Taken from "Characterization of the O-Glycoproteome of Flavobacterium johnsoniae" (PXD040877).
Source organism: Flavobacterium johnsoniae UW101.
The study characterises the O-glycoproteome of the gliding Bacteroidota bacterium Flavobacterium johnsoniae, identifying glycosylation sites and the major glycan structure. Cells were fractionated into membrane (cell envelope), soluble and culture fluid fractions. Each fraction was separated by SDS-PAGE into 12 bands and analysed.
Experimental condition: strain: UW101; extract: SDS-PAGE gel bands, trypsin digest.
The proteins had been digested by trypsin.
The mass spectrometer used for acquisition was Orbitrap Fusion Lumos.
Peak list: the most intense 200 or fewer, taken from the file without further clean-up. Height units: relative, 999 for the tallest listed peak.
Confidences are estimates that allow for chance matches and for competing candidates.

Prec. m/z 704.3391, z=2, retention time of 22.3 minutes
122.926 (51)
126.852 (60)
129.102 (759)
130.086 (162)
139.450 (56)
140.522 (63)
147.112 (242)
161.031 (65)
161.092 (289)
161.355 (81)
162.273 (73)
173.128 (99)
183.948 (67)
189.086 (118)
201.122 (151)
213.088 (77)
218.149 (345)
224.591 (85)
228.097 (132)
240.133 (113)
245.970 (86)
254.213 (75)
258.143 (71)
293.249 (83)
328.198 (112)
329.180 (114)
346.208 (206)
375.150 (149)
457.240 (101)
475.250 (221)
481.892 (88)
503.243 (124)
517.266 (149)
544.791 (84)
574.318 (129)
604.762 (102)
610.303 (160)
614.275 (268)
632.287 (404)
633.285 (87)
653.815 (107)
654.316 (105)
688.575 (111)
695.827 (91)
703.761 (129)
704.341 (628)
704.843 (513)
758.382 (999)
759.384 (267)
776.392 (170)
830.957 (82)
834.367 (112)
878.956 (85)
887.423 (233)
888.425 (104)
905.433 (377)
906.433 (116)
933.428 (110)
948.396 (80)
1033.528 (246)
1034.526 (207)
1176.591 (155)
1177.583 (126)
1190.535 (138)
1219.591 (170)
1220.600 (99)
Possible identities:
1. TSGEKEW(ox)VEQAK - highly likely, 90%
Chemical formula: C60H94N16O23 | Monoisotopic mass: 1406.6678 Da | Neutral mass: 1406.664 Da | Order not fixed by the main ion series: G3-E4
Matched peaks: y1 at 147.112, y2 at 218.149, y3 at 346.208, y4 at 475.250, y5 at 574.318, y6 at 776.392, y7 at 905.433, y8 at 1033.528, y8++ at 517.266, y10 at 1219.591, y10++ at 610.303, y11++ at 653.815, b2 at 189.086, b4 at 375.150, b5 at 503.243, b6 at 632.287, b7 at 834.367, b8 at 933.428, b10 at 1190.535, y1-H2O at 129.102, y1-NH3 at 130.086, y2-NH3 at 201.122, y3-H2O at 328.198, y3-NH3 at 329.180, y4-H2O at 457.240, y6-H2O at 758.382, y7-H2O at 887.423, b3-H2O at 228.097, b6-H2O at 614.275, a2 at 161.092, precursor-NH3++ at 695.827, precursor++ at 704.341, internal-EK-H2O at 240.133, internal-EK at 258.143, b6 iso1 at 633.285, y11++ iso1 at 654.316, precursor++ iso1 at 704.843, y6-H2O iso1 at 759.384, y7-H2O iso1 at 888.425, y7 iso1 at 906.433, y8 iso1 at 1034.526, y10 iso1 at 1220.600